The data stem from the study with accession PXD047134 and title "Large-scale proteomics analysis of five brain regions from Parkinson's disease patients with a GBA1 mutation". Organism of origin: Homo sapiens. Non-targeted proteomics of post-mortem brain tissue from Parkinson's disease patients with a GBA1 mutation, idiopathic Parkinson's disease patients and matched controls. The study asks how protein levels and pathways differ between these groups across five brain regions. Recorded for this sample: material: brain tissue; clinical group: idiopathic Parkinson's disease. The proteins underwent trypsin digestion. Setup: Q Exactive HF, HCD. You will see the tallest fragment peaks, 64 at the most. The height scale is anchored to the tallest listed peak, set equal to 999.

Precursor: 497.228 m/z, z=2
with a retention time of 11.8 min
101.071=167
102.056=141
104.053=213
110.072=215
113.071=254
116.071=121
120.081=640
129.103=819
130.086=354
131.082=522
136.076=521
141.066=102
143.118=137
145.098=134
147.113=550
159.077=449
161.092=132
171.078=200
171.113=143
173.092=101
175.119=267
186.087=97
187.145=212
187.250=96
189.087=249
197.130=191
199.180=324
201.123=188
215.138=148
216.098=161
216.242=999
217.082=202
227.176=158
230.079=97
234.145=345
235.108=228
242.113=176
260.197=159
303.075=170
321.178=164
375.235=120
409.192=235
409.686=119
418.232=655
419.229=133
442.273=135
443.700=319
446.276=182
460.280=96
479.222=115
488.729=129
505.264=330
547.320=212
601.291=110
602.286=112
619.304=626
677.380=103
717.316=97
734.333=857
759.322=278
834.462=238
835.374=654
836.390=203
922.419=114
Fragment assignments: 147.113 -> y1 +K, 234.145 -> y2 +S, 321.178 -> y3 +S, 418.232 -> y4 +P, 505.264 -> y5 +S, 619.304 -> y6 +N, 734.333 -> y7 +D, 835.374 -> y8 +T, 922.419 -> y9 +S, 159.077 -> b2 +AS, 129.103 -> y1-H2O, 130.086 -> y1-NH3, 601.291 -> y6-H2O, 602.286 -> y6-NH3, 717.316 -> y7-NH3, 409.192 -> y8-H2O++, 409.686 -> y8-NH3++, 141.066 -> b2-H2O, 242.113 -> b3-H2O, 131.082 -> a2
Possible identities:
* ASTDNSPSSK - 99%
PTMs: none
Formula: C38H64N12O19
Theoretical neutral mass: 992.4411 Da
Explained intensity: 44%
Cleavages seen: 9 of 9
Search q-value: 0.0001
Organism: Homo sapiens
Neutral mass: 992.441 Da